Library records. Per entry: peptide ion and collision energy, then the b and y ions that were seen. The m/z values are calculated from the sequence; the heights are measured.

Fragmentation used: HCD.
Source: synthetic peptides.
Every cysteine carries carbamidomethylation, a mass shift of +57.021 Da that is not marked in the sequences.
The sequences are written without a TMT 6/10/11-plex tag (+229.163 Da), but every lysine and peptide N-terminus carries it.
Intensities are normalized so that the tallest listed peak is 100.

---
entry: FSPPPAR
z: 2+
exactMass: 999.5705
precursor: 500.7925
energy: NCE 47
moz: [175.1190, 246.1561, 343.2088, 377.2386, 440.2616, 464.2707, 537.3143, 561.3234, 624.3464]
h: [69, 2, 6, 23, 16, 100, 25, 3, 10]
assignment: ["y1", "y2", "y3", "b1", "y4", "b2", "y5", "b3", "y6"]

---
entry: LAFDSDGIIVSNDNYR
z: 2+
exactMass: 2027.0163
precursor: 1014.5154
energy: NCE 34
moz: [175.1190, 338.1823, 343.2543, 414.2914, 452.2252, 561.3598, 567.2521, 676.3867, 681.2951, 763.4188, 768.3271, 867.3955, 878.4457, 935.4672, 980.4796, 1048.5513, 1093.5636, 1150.5851, 1161.6353, 1260.7037, 1265.6121, 1347.7357, 1352.6440, 1461.7787, 1467.6710, 1576.8057, 1614.7395, 1685.7766]
h: [32, 10, 86, 66, 100, 25, 7, 90, 7, 7, 22, 15, 62, 18, 15, 29, 2, 61, 19, 11, 4, 2, 34, 2, 8, 6, 7, 8]
assignment: ["y1", "y2", "b1", "b2", "y3", "b3", "y4", "b4", "y5", "b5", "y6", "y7", "b6", "b7", "y8", "b8", "y9", "y10", "b9", "b10", "y11", "b11", "y12", "b12", "y13", "b13", "y14", "y15"]

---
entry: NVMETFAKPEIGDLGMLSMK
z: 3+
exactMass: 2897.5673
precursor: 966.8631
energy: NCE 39
moz: [344.2131, 376.2757, 443.2816, 507.3162, 574.3220, 594.3483, 690.3915, 703.3646, 707.4323, 803.4392, 804.4123, 895.4943, 939.0356, 946.0054, 951.4807, 974.5542, 1002.5474, 1008.5783, 1022.5178, 1031.0582, 1180.6267, 1379.7758, 1519.8062]
h: [69, 65, 52, 24, 27, 50, 100, 42, 23, 66, 34, 44, 19, 62, 24, 19, 17, 77, 23, 23, 36, 18, 64]
assignment: ["b1", "y1", "b2", "y2", "b3", "y3", "b8 2+", "b4", "y4", "b10 2+", "b5", "y6", "y13 2+", "b13 2+", "b6", "y14 2+", "b14 2+", "y7", "b7", "b15 2+", "y9", "b8", "y12"]

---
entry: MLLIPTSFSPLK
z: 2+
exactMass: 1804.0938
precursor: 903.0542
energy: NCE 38
moz: [361.2107, 376.2757, 474.2948, 489.3598, 586.4125, 587.3788, 673.4446, 700.4629, 820.5130, 898.5634, 907.5450, 1008.5927, 1105.6455, 1218.7295, 1219.6958, 1331.8136]
h: [34, 24, 58, 2, 44, 100, 16, 46, 4, 1, 6, 3, 45, 5, 3, 2]
assignment: ["b1", "y1", "b2", "y2", "y3", "b3", "y4", "b4", "y5", "b6", "y6", "y7", "y8", "y9", "b9", "y10"]

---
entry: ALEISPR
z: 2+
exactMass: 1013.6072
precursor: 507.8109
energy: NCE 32
moz: [175.1190, 272.1717, 301.2073, 359.2037, 414.2914, 472.2878, 543.3340, 601.3304, 656.4180, 714.4145, 743.4501]
h: [26, 20, 25, 8, 17, 72, 100, 12, 41, 25, 84]
assignment: ["y1", "y2", "b1", "y3", "b2", "y4", "b3", "y5", "b4", "y6", "b5"]

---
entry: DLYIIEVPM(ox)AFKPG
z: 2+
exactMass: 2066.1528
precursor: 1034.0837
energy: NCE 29
moz: [173.0921, 345.1971, 458.2812, 496.7755, 530.3500, 621.3445, 677.4184, 734.4286, 748.4555, 847.5127, 948.0413, 976.5552, 992.5436, 996.5676, 1075.6237, 1091.6121, 1220.6547, 1333.7388, 1446.8228, 1537.8174, 1609.8861, 1722.9702]
h: [1, 20, 24, 2, 14, 50, 7, 56, 6, 37, 100, 70, 59, 2, 79, 9, 12, 11, 5, 1, 3, 1]
assignment: ["y2", "b1", "b2", "y7 2+", "y3", "b3", "y4", "b4", "y5", "b5", "b12 2+", "b6", "y7", "b13 2+", "b7", "y8", "y9", "y10", "y11", "b11", "y12", "y13"]

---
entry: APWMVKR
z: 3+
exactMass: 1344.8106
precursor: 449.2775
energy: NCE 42
moz: [175.1190, 266.6920, 301.2073, 316.2263, 381.7465, 398.2601, 474.7862, 523.3126, 532.3768, 584.3394, 631.4453, 715.3799, 762.4857, 814.4483, 948.5651, 1045.6178]
h: [69, 3, 100, 4, 6, 18, 7, 71, 3, 51, 6, 26, 5, 6, 6, 5]
assignment: ["y1", "y2 2+", "b1", "y3 2+", "y4 2+", "b2", "y5 2+", "y6 2+", "y2", "b3", "y3", "b4", "y4", "b5", "y5", "y6"]

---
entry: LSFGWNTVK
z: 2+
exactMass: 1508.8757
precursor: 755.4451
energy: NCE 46
moz: [343.2543, 376.2757, 430.2863, 475.3441, 576.3918, 577.3547, 634.3762, 690.4348, 820.4555, 876.5141, 933.5355, 934.4984, 1035.5461, 1080.6040, 1134.6145, 1167.6360]
h: [100, 91, 91, 34, 22, 30, 62, 15, 17, 4, 6, 25, 5, 3, 2, 4]
assignment: ["b1", "y1", "b2", "y2", "y3", "b3", "b4", "y4", "b5", "y5", "y6", "b6", "b7", "y7", "b8", "y8"]

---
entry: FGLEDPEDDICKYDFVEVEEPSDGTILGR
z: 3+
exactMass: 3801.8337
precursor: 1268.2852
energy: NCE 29
moz: [175.1190, 232.1404, 345.2245, 377.2386, 434.2601, 458.3085, 547.3442, 616.3777, 676.3867, 731.4046, 791.4137, 915.4894, 939.4714, 1017.5090, 1021.0031, 1044.5320, 1078.5166, 1132.5360, 1142.0890, 1152.0508, 1173.5746, 1201.5850, 1222.1042, 1247.5630, 1266.1062, 1272.6431, 1278.6462, 1315.6405, 1336.1598, 1360.6470, 1380.1617, 1393.6732, 1401.6857, 1444.6831, 1500.7540, 1506.7209, 1564.2344, 1594.2389, 1628.7557, 1647.8224, 1713.8085, 1762.8494, 1814.8683, 1925.9127]
h: [3, 3, 2, 6, 2, 1, 6, 58, 11, 2, 100, 34, 9, 3, 9, 12, 48, 15, 4, 14, 11, 15, 4, 16, 18, 11, 21, 9, 16, 2, 14, 4, 11, 28, 5, 77, 4, 23, 2, 20, 2, 4, 2, 2]
assignment: ["y1", "y2", "y3", "b1", "b2", "y4", "b3", "y6", "b4", "y7", "b5", "y9", "b12 2+", "b7", "b13 2+", "y10", "b14 2+", "b8", "y18 2+", "b15 2+", "y11", "b16 2+", "y19 2+", "b9", "b17 2+", "y12", "y20 2+", "b18 2+", "y21 2+", "b10", "b19 2+", "y22 2+", "y13", "b20 2+", "y14", "y24 2+", "y25 2+", "b23 2+", "y26 2+", "y15", "y28 2+", "y16", "b28 2+", "y17"]

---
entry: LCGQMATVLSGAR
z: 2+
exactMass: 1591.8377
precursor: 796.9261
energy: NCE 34
moz: [175.1190, 246.1561, 303.1775, 343.2543, 390.2096, 503.2936, 545.7873, 560.3064, 602.3621, 688.3650, 703.4097, 774.4468, 819.4055, 890.4426, 905.4873, 991.4902, 1033.5459, 1090.5674, 1203.6427, 1250.5980, 1290.6748, 1347.6962]
h: [70, 4, 12, 100, 21, 53, 6, 15, 11, 45, 18, 32, 36, 27, 27, 50, 12, 80, 20, 96, 8, 6]
assignment: ["y1", "y2", "y3", "b1", "y4", "y5", "y11 2+", "b3", "y6", "b4", "y7", "y8", "b5", "b6", "y9", "b7", "y10", "y11", "b9", "y12", "b10", "b11"]

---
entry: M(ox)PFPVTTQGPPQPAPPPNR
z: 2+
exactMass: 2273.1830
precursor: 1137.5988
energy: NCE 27
moz: [175.1190, 377.2056, 386.2146, 474.2584, 483.2674, 564.3015, 580.3202, 621.3268, 651.3573, 748.4100, 817.4479, 827.4390, 918.4957, 949.4996, 973.5214, 1070.5741, 1127.5956, 1147.6019, 1204.6234, 1255.6542, 1356.7019, 1457.7495, 1526.7875, 1653.8707, 1694.8773, 1897.9919]
h: [6, 100, 5, 3, 8, 2, 66, 40, 3, 24, 15, 16, 5, 44, 5, 22, 21, 8, 9, 6, 6, 12, 4, 15, 6, 11]
assignment: ["y1", "b1", "y3", "b2", "y4", "y11 2+", "y5", "b3", "y6", "y7", "b5", "y16 2+", "b6", "y18 2+", "y9", "y10", "y11", "b8", "b9", "y12", "y13", "y14", "b12", "y16", "b14", "y18"]

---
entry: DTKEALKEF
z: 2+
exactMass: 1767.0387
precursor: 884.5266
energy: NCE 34
moz: [345.1971, 446.2448, 466.7763, 502.2949, 558.8369, 652.3867, 661.9078, 712.4317, 737.4658, 765.4708, 801.9871, 803.5027, 836.5079, 932.5453, 965.5505, 1003.5825, 1116.6665, 1322.8083, 1423.8561]
h: [32, 7, 5, 5, 5, 24, 8, 100, 41, 14, 43, 10, 23, 25, 10, 20, 15, 3, 7]
assignment: ["b1", "b2", "b4 2+", "b5 2+", "b6 2+", "y3", "y7 2+", "y8 2+", "b7 2+", "y4", "b8 2+", "b3", "y5", "b4", "y6", "b5", "b6", "y7", "y8"]

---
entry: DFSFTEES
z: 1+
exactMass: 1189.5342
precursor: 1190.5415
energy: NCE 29
moz: [345.1971, 465.1827, 492.2656, 579.2976, 612.2512, 726.3660, 827.4137, 846.3516, 956.4563, 1085.4989]
h: [70, 2, 61, 81, 2, 78, 66, 2, 94, 100]
assignment: ["b1", "y4", "b2", "b3", "y5", "b4", "b5", "y7", "b6", "b7"]

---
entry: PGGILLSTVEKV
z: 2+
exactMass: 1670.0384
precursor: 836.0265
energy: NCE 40
moz: [475.3441, 554.3500, 604.3867, 667.4340, 703.4551, 777.4870, 780.5181, 804.5028, 867.5501, 891.5349, 968.5978, 1004.6190, 1067.6663, 1117.7030, 1196.7089]
h: [100, 32, 88, 43, 51, 11, 24, 49, 18, 81, 12, 34, 7, 6, 15]
assignment: ["y2", "b4", "y3", "b5", "y4", "b11 2+", "b6", "y5", "b7", "y6", "b8", "y7", "b9", "y8", "b10"]